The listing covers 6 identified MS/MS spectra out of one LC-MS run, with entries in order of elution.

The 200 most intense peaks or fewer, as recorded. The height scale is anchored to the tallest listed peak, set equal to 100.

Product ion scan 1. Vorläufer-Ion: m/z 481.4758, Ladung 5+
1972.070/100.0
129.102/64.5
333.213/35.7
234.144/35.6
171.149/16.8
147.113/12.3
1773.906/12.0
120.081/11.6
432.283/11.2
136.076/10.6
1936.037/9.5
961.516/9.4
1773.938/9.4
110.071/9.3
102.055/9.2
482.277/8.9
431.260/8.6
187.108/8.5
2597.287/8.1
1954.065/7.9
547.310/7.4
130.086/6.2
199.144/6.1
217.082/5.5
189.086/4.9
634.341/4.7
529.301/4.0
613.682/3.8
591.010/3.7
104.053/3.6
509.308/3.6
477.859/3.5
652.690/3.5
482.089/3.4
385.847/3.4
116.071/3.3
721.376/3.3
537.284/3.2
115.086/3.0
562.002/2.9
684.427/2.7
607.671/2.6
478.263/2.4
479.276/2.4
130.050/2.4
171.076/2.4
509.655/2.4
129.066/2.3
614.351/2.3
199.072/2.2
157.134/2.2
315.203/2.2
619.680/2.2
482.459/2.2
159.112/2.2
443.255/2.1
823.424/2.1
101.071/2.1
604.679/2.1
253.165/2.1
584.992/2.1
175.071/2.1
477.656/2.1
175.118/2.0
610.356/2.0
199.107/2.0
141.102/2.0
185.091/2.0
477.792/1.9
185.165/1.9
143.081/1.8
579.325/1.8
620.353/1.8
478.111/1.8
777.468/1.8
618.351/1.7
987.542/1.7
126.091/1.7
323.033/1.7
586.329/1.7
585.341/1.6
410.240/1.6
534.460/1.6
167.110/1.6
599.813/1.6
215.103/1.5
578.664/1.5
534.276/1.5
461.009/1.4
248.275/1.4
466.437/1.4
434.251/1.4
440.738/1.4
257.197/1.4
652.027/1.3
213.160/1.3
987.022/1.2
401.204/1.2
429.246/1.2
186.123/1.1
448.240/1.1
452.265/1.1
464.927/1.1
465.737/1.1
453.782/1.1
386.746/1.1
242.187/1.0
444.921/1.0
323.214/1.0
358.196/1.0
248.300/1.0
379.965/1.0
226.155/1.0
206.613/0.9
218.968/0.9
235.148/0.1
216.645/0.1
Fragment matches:
ion	m/z
y1 +K	147.113
y2 +S	234.144
y3 +V	333.213
y3^2	167.110
y4 +V	432.283
y4^2	216.645
y5 +D	547.310
y6 +S	634.341
y7 +S	721.376
b2 +VV	199.144
b12^2	684.427
b14^2 +VS	777.468
b17^3 +ESS	619.680
b18 +D	1972.070
y1-H2O	129.102
y1-NH3	130.086
y3-H2O	315.203
y5-H2O	529.301
b18-H2O	1954.065
a2	171.149
VS-CO internal	159.112
SS internal	175.071
LV-CO internal	185.165
GK internal	186.123
VS internal	187.108
SE-CO internal	189.086
SE-H2O internal	199.072
LV internal	213.160
DV internal	215.103
SE internal	217.082
KI internal	242.187
KK internal	257.197
SDVV internal	401.204
E immonium	102.055
y2 13C	235.148
Candidate: VVKKIETRDGKLVSESSDVVSK
Match confidence: probable, 90%
Alternatives: -

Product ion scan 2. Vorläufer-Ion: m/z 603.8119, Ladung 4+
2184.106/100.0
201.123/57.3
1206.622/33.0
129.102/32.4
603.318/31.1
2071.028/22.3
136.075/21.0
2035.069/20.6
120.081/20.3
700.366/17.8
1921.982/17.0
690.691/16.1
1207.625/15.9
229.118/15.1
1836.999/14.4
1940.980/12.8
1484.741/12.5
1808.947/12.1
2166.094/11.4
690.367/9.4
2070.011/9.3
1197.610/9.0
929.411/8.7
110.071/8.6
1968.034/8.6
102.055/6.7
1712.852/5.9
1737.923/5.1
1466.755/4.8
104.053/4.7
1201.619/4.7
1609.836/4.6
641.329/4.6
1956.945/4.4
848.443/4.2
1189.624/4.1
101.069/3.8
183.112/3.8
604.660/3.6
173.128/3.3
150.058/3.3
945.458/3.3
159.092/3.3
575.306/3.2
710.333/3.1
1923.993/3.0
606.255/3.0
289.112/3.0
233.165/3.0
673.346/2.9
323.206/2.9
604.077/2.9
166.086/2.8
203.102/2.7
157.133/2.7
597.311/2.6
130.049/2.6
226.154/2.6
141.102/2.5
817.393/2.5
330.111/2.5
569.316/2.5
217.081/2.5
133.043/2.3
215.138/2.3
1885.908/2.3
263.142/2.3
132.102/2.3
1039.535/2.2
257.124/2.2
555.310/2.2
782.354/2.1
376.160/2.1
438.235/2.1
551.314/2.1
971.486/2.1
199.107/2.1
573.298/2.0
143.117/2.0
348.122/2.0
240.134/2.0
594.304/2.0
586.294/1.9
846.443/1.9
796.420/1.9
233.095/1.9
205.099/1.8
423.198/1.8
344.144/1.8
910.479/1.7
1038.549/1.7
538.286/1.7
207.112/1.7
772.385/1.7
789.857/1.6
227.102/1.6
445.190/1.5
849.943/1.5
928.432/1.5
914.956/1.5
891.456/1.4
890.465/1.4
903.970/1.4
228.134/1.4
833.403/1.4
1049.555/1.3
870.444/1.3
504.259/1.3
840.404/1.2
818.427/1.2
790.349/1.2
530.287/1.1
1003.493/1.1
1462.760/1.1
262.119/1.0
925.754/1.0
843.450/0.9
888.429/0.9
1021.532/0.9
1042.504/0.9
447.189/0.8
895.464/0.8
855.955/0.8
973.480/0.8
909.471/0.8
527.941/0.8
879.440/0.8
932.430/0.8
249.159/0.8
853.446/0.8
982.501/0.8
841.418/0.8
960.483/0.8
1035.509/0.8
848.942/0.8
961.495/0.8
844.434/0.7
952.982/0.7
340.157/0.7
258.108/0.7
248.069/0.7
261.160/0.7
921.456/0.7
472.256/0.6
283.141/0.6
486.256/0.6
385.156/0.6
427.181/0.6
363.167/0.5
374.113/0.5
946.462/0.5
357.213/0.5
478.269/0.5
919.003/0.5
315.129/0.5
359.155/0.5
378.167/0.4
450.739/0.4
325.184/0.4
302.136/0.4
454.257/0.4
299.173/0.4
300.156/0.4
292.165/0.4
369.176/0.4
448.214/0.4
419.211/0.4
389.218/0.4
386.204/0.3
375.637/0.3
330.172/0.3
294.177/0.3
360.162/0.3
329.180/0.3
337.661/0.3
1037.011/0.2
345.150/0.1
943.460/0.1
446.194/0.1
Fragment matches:
ion	m/z
y1 +M	150.058
y2 +L	263.142
y3 +D	378.167
y6 +PPK	700.366
y7^2 +A	386.204
y10 +PGG	982.501
y11 +G	1039.535
y16	1609.836
y17 +K	1737.923
y18 +V	1836.999
y18^2	919.003
y19 +M	1968.034
y20^3 +T	690.367
y21 +D	2184.106
b2 +DL	229.118
b3 +D	344.144
b4 +T	445.190
b8	932.430
b17	1712.852
b20 +PPK	2035.069
y5-NH3	586.294
y12-H2O^2	575.306
y13-H2O	1206.622
y16-H2O^2	796.420
y18-NH3^2	910.479
y21-H2O	2166.094
b4-H2O	427.181
a2	201.123
TM-CO internal	205.099
DT internal	217.081
PK internal	226.154
TM internal	233.095
EQ internal	258.108
PGGA internal	283.141
PPK internal	323.206
DTM-H2O internal	330.111
DTM internal	348.122
VKE internal	357.213
PPKD internal	438.235
DTMV internal	447.189
PPKDL internal	551.314
Q immonium	101.069
E immonium	102.055
M immonium	104.053
b3 13C	345.150
b4 13C	446.194
y13-H2O 13C	1207.625
Candidate: DLDTMVKEQKGKGPGGAPPKDLM
Match confidence: secure, 99%
Alternatives: -

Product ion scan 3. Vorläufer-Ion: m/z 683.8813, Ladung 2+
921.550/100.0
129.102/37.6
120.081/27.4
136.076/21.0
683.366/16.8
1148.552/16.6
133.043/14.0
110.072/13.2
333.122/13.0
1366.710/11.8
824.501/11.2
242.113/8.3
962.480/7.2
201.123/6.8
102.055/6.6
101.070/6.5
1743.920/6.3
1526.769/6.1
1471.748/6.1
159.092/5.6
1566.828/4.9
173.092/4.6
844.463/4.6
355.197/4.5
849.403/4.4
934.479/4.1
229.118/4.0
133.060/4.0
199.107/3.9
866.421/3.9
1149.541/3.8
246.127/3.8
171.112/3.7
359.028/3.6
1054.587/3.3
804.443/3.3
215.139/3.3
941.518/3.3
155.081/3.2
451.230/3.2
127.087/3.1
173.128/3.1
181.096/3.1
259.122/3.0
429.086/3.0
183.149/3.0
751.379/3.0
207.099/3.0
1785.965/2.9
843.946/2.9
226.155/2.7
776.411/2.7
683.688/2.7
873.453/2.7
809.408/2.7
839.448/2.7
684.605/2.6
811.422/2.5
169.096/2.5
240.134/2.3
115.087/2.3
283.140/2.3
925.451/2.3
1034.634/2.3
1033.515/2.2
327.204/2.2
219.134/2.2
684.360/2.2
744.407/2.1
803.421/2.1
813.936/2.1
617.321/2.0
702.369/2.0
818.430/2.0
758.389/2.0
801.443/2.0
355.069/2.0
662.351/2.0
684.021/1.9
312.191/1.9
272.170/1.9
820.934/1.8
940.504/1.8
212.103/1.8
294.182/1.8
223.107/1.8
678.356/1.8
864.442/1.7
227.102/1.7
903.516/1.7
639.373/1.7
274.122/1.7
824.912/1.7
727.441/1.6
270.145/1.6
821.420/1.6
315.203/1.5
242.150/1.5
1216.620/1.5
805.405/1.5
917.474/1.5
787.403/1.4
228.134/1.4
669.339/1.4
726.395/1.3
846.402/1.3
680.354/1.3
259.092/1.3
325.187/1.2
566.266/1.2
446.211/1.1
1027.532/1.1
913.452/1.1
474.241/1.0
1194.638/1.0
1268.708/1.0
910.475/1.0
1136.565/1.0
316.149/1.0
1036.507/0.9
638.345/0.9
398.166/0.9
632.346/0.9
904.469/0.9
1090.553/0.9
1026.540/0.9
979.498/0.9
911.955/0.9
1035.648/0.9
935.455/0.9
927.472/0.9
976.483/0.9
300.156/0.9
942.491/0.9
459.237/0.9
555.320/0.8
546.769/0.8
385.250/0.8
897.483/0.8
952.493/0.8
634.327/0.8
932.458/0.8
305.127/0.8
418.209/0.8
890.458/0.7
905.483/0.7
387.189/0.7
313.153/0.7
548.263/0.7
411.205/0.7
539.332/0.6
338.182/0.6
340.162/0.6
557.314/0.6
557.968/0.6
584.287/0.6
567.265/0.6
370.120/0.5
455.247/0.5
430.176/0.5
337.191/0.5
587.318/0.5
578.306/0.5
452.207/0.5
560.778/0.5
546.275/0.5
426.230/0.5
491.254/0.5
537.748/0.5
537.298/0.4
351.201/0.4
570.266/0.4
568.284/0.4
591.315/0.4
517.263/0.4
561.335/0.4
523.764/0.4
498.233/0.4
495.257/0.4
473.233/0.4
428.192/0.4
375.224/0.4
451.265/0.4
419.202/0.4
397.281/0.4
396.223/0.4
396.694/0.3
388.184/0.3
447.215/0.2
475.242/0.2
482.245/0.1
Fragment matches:
ion	m/z
y2 +PR	272.170
y3 +L	385.250
y7	727.441
y8 +P	824.501
y9 +P	921.550
y10 +L	1034.634
b2 +TA	173.092
b3 +C[Carbamidomethyl]	333.122
b4 +L	446.211
b2-H2O	155.081
b4-H2O	428.192
a3	305.127
a4	418.209
C(cam) immonium	133.043
b4 13C	447.215
Candidate: TAC[Carbamidomethyl]LPPAGTILPR
Match confidence: secure, 99%
Alternatives: -

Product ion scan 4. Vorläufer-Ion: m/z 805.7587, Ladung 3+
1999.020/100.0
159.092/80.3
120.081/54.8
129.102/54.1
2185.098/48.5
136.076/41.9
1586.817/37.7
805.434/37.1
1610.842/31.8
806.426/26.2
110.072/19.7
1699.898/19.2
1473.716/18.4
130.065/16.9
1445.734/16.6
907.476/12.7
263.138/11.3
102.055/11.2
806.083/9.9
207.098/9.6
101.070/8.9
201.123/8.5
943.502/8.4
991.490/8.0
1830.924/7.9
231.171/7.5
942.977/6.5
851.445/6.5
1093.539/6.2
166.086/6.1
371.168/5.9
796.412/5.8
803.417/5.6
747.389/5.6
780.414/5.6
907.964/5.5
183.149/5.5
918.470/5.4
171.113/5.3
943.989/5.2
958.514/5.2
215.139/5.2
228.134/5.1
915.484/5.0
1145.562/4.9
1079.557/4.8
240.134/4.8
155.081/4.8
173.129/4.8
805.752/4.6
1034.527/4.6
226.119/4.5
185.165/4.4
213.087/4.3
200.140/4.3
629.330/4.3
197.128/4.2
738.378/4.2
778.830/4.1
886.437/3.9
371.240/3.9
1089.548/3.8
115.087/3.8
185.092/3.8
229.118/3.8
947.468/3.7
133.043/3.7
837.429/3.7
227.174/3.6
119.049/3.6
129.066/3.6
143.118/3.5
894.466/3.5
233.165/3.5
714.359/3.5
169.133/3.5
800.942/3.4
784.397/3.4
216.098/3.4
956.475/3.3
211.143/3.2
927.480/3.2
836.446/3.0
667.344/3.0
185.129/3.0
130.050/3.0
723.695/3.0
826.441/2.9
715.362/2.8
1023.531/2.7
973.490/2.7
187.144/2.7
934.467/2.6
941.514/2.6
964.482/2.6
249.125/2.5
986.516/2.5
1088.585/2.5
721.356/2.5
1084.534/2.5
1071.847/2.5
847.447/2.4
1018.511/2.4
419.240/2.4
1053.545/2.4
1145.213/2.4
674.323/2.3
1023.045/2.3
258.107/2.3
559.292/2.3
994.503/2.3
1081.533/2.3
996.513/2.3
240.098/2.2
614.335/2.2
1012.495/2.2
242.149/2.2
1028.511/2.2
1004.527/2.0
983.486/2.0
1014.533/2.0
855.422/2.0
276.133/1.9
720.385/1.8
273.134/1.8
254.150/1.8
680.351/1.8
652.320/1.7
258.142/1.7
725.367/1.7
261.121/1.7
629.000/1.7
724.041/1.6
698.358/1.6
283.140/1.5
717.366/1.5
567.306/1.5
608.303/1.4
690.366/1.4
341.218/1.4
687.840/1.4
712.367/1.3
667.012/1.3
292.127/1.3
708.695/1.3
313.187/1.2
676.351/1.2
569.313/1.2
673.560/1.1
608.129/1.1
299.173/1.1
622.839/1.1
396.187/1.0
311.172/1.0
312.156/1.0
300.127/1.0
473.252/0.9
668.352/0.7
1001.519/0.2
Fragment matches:
ion	m/z
y2 +VL	231.171
b2 +VY	263.138
b3 +R	419.240
b7	958.514
b10^2 +QC[Carbamidomethyl]G	652.320
b12 +GI	1473.716
b13 +L	1586.817
b14 +L	1699.898
b15^2 +N	907.476
b17 +AN	1999.020
b18 +W	2185.098
b16-NH3^2	934.467
b17-NH3^2	991.490
b18-NH3^2	1084.534
a12	1445.734
GI-CO internal	143.118
GI internal	171.113
LN-CO internal	200.140
IL internal	227.174
LN internal	228.134
FT internal	249.125
YQ internal	292.127
LNA internal	299.173
LLN internal	341.218
Q immonium	101.070
F immonium	120.081
C(cam) immonium	133.043
Y immonium	136.076
W immonium	159.092
Candidate: VYRFTKYQC[Carbamidomethyl]GGILLNANWVL
Match confidence: secure, 99%
Alternatives: -

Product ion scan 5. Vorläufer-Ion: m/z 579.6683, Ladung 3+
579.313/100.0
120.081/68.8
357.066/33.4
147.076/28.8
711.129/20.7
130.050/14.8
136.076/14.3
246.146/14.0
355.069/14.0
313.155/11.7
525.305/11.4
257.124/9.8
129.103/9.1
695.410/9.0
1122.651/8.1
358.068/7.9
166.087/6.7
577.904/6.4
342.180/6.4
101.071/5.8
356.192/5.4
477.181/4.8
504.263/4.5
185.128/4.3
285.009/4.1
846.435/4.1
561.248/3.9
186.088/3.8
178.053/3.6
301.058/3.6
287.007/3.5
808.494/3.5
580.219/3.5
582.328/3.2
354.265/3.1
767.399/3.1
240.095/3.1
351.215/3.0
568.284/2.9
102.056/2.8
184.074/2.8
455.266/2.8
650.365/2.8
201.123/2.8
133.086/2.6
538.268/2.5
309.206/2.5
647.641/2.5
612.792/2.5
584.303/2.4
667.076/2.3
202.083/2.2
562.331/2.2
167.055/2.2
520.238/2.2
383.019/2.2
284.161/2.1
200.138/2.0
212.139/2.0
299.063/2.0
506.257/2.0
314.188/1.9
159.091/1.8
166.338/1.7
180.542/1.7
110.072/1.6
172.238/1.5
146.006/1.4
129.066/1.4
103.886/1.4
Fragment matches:
ion	m/z
y1 +Q	147.076
y2 +V	246.146
b3 +PSV	284.161
b5 +LQ	525.305
b6 +G	582.328
b7 +L	695.410
b8 +L	808.494
b11 +SNL	1122.651
y1-H2O	129.066
y1-NH3	130.050
y3-H2O	356.192
AGQ internal	257.124
Q immonium	101.071
Candidate: PSVLQGLLSNLLAGQVQ
Match confidence: secure, 99%
Alternatives: -

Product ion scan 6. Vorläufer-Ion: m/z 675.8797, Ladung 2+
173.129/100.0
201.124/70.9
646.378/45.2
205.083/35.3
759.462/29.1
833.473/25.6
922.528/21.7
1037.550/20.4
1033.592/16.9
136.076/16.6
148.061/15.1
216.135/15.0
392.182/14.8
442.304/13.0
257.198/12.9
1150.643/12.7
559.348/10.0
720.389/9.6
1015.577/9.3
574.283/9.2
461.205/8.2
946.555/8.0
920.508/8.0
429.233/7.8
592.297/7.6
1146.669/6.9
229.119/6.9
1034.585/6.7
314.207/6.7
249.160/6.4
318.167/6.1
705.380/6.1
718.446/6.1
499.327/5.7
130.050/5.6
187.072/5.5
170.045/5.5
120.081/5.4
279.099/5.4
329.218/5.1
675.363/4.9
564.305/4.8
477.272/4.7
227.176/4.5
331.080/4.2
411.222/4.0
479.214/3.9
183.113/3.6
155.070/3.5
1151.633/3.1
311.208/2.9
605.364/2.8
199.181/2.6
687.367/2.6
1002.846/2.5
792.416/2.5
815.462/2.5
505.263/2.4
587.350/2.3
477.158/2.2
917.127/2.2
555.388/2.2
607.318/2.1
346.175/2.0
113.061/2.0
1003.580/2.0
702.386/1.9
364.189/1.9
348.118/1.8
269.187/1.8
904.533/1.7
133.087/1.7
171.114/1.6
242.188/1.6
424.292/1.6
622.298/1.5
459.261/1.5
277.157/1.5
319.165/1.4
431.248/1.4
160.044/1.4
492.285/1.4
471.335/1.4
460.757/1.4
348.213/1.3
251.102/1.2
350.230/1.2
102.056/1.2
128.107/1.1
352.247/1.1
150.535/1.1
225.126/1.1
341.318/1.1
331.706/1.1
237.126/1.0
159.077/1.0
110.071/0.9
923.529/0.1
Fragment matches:
ion	m/z
y1 +E	148.061
y2 +G	205.083
y3 +L	318.167
y4 +L	431.248
y5 +K	559.348
y6 +S	646.378
y7 +I	759.462
y8 +Y	922.528
y9 +D	1037.550
y10 +L	1150.643
b2 +SI	201.124
b3 +L	314.207
b4 +D	429.233
b5 +Y	592.297
b6 +I	705.380
b7 +S	792.416
b8 +K	920.508
b8^2	460.757
b9 +L	1033.592
b10 +L	1146.669
y1-H2O	130.050
y2-H2O	187.072
b2-H2O	183.113
b4-H2O	411.222
b5-H2O	574.283
b6-H2O	687.367
b9-H2O	1015.577
a2	173.129
a5	564.305
LG internal	171.114
IL-CO internal	199.181
SK internal	216.135
IL internal	227.176
LD internal	229.119
KL internal	242.188
YI-CO internal	249.160
DY-CO internal	251.102
YI internal	277.157
DY internal	279.099
ISK-H2O internal	311.208
ISK internal	329.218
YIS-H2O internal	346.175
YIS internal	364.189
LDY internal	392.182
ISKL internal	442.304
DYIS internal	479.214
YISK internal	492.285
ILDY internal	505.263
E immonium	102.056
Y immonium	136.076
y8 13C	923.529
Candidate: SILDYISKLLGE
Match confidence: secure, 99%
Alternatives: -

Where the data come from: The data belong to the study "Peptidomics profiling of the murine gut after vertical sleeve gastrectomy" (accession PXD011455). Sample: Mus musculus. Conditions of this sample: extract: 80% acetonitrile supernatant, HLB solid phase extraction, reduced and alkylated peptides. No digest: the peptides were measured without adding a protease. Spectra were acquired on Q Exactive.